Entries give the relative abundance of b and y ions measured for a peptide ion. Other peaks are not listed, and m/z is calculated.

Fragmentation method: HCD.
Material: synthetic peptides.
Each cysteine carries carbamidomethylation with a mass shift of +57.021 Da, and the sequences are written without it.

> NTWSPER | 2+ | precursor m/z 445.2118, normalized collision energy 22
175.12 3 y1
216.10 34 b2
337.67 5 y5^2
388.19 7 y6^2
401.21 22 y3
402.18 6 b3
488.25 64 y4
674.33 100 y5
775.37 3 y6

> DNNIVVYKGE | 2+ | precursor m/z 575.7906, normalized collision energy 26
148.06 4 y1
205.08 7 y2
230.08 61 b2
333.18 34 y3
344.12 72 b3
457.20 38 b4
496.24 42 y4
556.27 10 b5
595.31 50 y5
655.34 4 b6
694.38 100 y6
807.46 11 y7
818.40 1 b7
921.50 6 y8

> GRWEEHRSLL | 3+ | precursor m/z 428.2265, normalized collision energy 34
132.10 62 y1
200.61 1 b3^2
214.13 38 b2
245.19 6 y2
265.13 4 b4^2
313.19 26 y5^2
377.71 4 y6^2
398.18 11 b6^2
400.21 27 b3
442.24 1 y7^2
476.23 72 b7^2
488.32 59 y4
519.75 90 b8^2
529.25 100 b4
535.27 2 y8^2
576.29 33 b9^2
625.38 56 y5
658.29 57 b5
754.42 12 y6
795.35 11 b6
883.46 4 y7

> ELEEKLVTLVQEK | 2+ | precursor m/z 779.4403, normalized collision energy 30
147.11 26 y1
243.13 26 b2
276.16 28 y2
372.18 24 b3
404.21 43 y3
471.76 2 b8^2
501.22 14 b4
503.28 34 y4
528.30 3 b9^2
529.33 17 y9^2
593.86 20 y10^2
616.37 22 y5
629.31 13 b5
658.38 32 y11^2
714.92 29 y12^2
717.41 82 y6
742.40 41 b6
816.48 86 y7
841.47 31 b7
929.57 100 y8
942.51 11 b8
1055.60 18 b9
1057.66 42 y9
1154.67 17 b10
1186.70 35 y10
1282.73 8 b11
1315.75 18 y11
1411.77 3 b12

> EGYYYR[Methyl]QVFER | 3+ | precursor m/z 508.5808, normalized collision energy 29
175.12 12 y1
187.07 1 b2
226.12 2 y3^2
304.16 2 y2
424.74 25 y6^2
451.23 23 y3
506.27 100 y7^2
550.30 7 y4
587.80 84 y8^2
669.34 23 y9^2
678.36 7 y5
697.85 15 y10^2

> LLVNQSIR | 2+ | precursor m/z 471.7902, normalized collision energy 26
175.12 5 y1
227.18 44 b2
288.20 2 y2
309.17 1 y5^2
326.24 4 b3
358.71 10 y6^2
375.24 7 y3
415.25 4 y7^2
503.29 10 y4
617.34 54 y5
716.40 100 y6
829.49 13 y7

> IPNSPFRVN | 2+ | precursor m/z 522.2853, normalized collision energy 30
133.06 2 y1
211.14 8 b2
232.13 1 y2
316.68 3 y5^2
325.19 2 b3
388.23 3 y3
412.22 4 b4
456.26 2 b8^2
465.74 100 y8^2
535.30 4 y4
632.35 28 y5
719.38 20 y6
833.43 31 y7
930.48 14 y8

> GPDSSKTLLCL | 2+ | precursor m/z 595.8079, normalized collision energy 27
132.10 10 y1
155.08 7 b2
270.11 18 b3
292.13 81 y2
357.14 7 b4
405.22 8 y3
444.17 4 b5
450.25 5 b9^2
530.26 16 b10^2
567.30 11 y10^2
572.27 6 b6
673.32 6 b7
747.44 7 y6
786.40 26 b8
834.48 10 y7
899.48 100 b9
921.51 14 y8
1036.53 18 y9
1059.51 16 b10

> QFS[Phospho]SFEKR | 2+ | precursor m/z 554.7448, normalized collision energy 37
175.12 74 y1
276.13 10 b2
290.17 2 y4^2
303.21 100 y2
333.68 5 y5^2
432.26 56 y3
579.32 64 y4
666.36 35 y5
833.36 5 y6

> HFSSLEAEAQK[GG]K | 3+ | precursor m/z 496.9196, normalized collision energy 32
147.11 54 y1
285.13 44 b2
294.68 5 y4^2
351.17 9 b6^2
372.17 9 b3
386.68 5 b7^2
389.25 53 y2
459.20 56 b4
517.31 24 y3
559.30 4 y9^2
572.28 83 b5
588.35 99 y4
701.33 100 b6
717.39 41 y5
772.36 43 b7
788.43 49 y6
901.41 14 b8
917.47 8 y7

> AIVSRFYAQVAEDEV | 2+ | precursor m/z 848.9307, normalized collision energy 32
118.09 3 y1
185.13 21 b2
247.13 8 y2
284.20 3 b3
362.16 6 y3
454.75 3 b8^2
518.78 23 b9^2
527.33 13 b5
562.24 4 y5
568.32 9 b10^2
661.30 4 y6
674.40 10 b6
837.46 31 b7
908.50 37 b8
1036.56 100 b9
1135.63 51 b10
1206.66 36 b11
1335.71 24 b12
1450.73 15 b13

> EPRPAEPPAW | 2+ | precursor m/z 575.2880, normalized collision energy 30
205.10 50 y1
227.10 10 b2
276.13 4 y2
373.19 23 y3
383.20 5 b3
389.20 19 b7^2
437.72 11 b8^2
470.24 100 y4
473.24 6 b9^2
551.29 29 b5
680.34 91 b6
777.39 19 b7
945.48 56 b9